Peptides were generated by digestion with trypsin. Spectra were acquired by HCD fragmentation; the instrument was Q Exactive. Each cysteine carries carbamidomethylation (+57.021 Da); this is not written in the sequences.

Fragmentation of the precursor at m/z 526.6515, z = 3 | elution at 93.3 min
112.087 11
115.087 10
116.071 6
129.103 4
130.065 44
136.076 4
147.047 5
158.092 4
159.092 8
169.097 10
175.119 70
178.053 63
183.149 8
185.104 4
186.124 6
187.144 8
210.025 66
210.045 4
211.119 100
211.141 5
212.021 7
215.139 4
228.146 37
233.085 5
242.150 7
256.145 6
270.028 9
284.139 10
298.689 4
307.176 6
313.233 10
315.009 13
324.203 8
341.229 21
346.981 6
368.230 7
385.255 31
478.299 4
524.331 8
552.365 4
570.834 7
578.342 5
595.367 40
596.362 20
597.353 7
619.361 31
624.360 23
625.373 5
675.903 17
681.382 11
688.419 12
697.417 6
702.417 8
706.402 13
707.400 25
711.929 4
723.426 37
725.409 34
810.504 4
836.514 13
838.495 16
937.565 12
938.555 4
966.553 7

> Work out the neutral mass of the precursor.
1576.933 Da, i.e. (m/z − 1.00728) × 3.

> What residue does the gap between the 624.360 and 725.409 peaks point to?
The residue matching the gap of 101.049 is threonine (T), residue mass 101.048.

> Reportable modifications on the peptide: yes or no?
No reportable modification.

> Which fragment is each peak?
175.119 y1 +R; 385.255 y3 +PL; 570.834 y9++; 619.361 y10++ +P; 675.903 y11++ +L; 228.146 b2 +AR; 341.229 b3 +L; 624.360 b5 +PW; 725.409 b6 +T; 838.495 b7 +L; 966.553 b8 +Q; 597.353 b10++ +AR; 702.417 b12++ +PL; 158.092 y1-NH3; 368.230 y3-NH3; 524.331 y4-NH3; 595.367 y5-NH3; 723.426 y6-NH3; 836.514 y7-NH3; 937.565 y8-NH3; 211.119 b2-NH3; 324.203 b3-NH3; 707.400 b6-H2O; 313.233 a3; 596.362 a5; 697.417 a6; 810.504 a7; 938.555 a8; 187.144 int. TL-CO; 215.139 int. TL; 242.150 int. LQ; 256.145 int. PW-CO; 284.139 int. PW; 112.087 Imm-R-NH3; 159.092 Imm-W

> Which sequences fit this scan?
ARLPWTLQARPLR
Estimated probability: 99%